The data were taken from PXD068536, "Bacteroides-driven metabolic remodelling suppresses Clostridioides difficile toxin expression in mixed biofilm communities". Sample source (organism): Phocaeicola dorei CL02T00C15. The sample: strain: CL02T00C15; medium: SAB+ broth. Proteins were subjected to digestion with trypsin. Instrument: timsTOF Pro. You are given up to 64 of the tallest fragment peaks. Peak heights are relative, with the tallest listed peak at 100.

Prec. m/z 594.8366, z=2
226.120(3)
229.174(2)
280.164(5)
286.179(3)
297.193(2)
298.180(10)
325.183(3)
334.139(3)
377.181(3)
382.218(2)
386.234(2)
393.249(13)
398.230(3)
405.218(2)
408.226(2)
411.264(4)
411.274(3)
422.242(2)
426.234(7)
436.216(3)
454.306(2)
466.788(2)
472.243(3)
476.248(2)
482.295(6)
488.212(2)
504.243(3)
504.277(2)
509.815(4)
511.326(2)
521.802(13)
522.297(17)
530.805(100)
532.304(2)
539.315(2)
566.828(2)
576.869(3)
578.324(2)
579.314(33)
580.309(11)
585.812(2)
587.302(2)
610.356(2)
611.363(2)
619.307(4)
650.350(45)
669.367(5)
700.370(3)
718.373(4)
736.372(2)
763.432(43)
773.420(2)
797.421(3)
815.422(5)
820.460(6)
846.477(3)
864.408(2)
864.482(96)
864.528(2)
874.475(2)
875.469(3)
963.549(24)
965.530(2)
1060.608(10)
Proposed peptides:
1. GAPVTLAGEFVK [near certain]
Modified residues: none
Calculated monoisotopic mass: 1187.6550 Da
Precursor error: +3.0 ppm
Intensity explained: 77%
Bonds covered: 8 of 11
Source protein: Thiol peroxidase (tpx, A0AB35C2C6)
Location: 8-19
Organism: Phocaeicola dorei
Peak identities:
b3+	226.120
int(TLA)	286.179
a4+	297.193
b4+	325.183
int(GEF)	334.139
y7++	382.218
y3+	393.249
b5-H2O+	408.226
b5+	426.234
int(PVTLA)	482.295
y4-H2O+	504.277
a6+	511.326
y10-H2O++	521.802
y4+	522.297
y10++	530.805
b6+	539.315
y5+	579.314
b7+	610.356
y6+	650.350
y7+	763.432
y8-H2O+	846.477
y8+	864.482
y9+	963.549
y10+	1060.608